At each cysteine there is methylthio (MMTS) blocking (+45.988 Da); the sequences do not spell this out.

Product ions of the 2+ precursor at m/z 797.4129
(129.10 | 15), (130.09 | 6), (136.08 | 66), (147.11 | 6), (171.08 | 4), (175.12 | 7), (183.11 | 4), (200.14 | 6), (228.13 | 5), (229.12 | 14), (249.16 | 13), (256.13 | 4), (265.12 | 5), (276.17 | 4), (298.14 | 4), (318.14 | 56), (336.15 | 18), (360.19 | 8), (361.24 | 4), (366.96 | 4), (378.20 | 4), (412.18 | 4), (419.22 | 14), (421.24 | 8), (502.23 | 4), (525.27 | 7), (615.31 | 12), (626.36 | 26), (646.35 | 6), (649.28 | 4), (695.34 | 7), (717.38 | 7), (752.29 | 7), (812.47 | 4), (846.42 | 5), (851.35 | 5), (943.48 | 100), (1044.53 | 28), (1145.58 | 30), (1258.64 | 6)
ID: ATYLTTPEANIGSQK
Assignment confidence: very strong
Also possible: none
Chemical formula: C69H112N18O25; Calculated monoisotopic mass: 1592.8046 Da; Backbone bonds with an ion: 9 of 14; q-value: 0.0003; Order not shown by the fragments: A1-Y3, N10-I11, G12-Q14
Peaks accounted for:
| m/z | ion |
|---|---|
| 129.10 | y1-H2O |
| 130.09 | y1-NH3 |
| 136.08 | imm(Y) |
| 147.11 | y1 |
| 200.14 | internal NI-CO |
| 228.13 | internal NI |
| 265.12 | internal TY |
| 298.14 | internal PEA |
| 318.14 | b3-H2O |
| 336.15 | b3 |
| 360.19 | internal TYL-H2O |
| 378.20 | internal TYL |
| 412.18 | internal PEAN |
| 419.22 | y4 |
| 525.27 | internal PEANI |
| 646.35 | y6 |
| 717.38 | y7 |
| 846.42 | y8 |
| 943.48 | y9 |
| 1044.53 | y10 |
| 1145.58 | y11 |
| 1258.64 | y12 |

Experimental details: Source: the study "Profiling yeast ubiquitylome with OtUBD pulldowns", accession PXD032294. Taxon: Saccharomyces cerevisiae. Sample details: material: whole cell lysate, affinity pulldown eluate; medium: YPD; time: mid-exponential phase. Proteins were cut into peptides with trypsin. The mass spectrometer was Q Exactive.